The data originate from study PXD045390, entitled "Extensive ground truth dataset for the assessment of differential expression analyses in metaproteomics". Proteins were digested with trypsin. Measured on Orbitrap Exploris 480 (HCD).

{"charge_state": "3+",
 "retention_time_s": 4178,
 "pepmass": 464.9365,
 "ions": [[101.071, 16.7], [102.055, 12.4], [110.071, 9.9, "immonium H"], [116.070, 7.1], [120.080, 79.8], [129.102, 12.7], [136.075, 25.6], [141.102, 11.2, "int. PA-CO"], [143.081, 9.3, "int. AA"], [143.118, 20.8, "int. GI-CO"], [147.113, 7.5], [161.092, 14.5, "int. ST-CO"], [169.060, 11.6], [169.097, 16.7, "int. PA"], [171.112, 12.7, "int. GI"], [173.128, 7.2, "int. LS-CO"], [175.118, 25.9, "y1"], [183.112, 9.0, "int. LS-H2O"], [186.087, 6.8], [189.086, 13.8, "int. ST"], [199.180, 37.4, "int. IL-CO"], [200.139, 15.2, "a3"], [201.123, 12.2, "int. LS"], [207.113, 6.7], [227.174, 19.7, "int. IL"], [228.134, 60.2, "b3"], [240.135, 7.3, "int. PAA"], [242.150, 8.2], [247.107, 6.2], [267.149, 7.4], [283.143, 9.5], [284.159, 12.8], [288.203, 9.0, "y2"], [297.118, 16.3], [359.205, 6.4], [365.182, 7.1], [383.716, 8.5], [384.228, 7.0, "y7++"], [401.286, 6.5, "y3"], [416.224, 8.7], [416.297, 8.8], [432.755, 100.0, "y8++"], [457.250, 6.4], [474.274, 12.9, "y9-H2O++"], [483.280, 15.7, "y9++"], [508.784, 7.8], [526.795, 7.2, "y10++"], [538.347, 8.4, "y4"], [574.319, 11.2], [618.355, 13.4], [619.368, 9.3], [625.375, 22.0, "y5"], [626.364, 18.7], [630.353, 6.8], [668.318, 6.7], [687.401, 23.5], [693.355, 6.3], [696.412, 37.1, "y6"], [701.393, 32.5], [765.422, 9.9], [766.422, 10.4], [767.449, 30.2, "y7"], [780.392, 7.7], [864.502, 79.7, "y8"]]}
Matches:
1. GGILSTPAASHIIR (99%)
Modified residues: none
Elemental formula: C61H105N19O18
Monoisotopic mass: 1391.7885 Da
Error: -0.6 ppm
Bonds covered: 11 of 13
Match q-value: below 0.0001
Precursor neutral mass: 1391.788 Da